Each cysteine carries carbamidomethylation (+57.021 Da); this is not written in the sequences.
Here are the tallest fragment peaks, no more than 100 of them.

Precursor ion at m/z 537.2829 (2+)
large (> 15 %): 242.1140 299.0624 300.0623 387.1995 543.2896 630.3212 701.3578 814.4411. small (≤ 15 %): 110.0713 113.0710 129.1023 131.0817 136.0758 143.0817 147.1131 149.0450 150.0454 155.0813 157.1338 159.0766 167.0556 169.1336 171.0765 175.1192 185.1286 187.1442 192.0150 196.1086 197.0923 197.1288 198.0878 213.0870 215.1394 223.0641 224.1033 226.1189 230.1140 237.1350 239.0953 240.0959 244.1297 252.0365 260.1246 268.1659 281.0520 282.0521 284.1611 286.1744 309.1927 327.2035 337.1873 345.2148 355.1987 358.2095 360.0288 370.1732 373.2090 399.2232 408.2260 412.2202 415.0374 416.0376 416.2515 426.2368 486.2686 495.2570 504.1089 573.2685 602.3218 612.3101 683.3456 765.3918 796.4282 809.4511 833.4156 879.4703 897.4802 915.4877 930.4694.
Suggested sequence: ASTLASGVPS[Formyl]R (confidence 90%)
PTMs: formylation on S10; Chemical formula: C44H76N14O17; Bonds covered: 8 of 10; Neutral mass: 1072.551 Da
Peak assignments:
175.1192: y1
387.1995: y3
486.2686: y4
543.2896: y5
630.3212: y6
701.3578: y7
814.4411: y8
915.4877: y9
159.0766: b2
260.1246: b3
373.2090: b4
370.1732: y3-NH3
612.3101: y6-H2O
683.3456: y7-H2O
796.4282: y8-H2O
897.4802: y9-H2O
242.1140: b3-H2O
355.1987: b4-H2O
426.2368: b5-H2O
131.0817: a2
345.2148: a4
157.1338: LA-CO internal
169.1336: VP-CO internal
185.1286: LA internal
187.1442: TL-CO internal
197.1288: VP internal
213.0870: PS[Formyl] internal
215.1394: TL internal
226.1189: SGV-H2O internal
244.1297: SGV internal
268.1659: TLA-H2O internal
286.1744: TLA internal

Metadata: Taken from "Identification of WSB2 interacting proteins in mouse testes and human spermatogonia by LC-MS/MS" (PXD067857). Organisms in this study: Homo sapiens and Mus musculus. Recorded for this sample: material: spermatogonia cell line lysate; treatment: anti-WSB2 pull-down. Protein digestion was performed with trypsin. The mass spectrometer was Orbitrap Fusion Lumos. Fragment peaks have been charge-reduced to 1+ wherever their charge could be determined.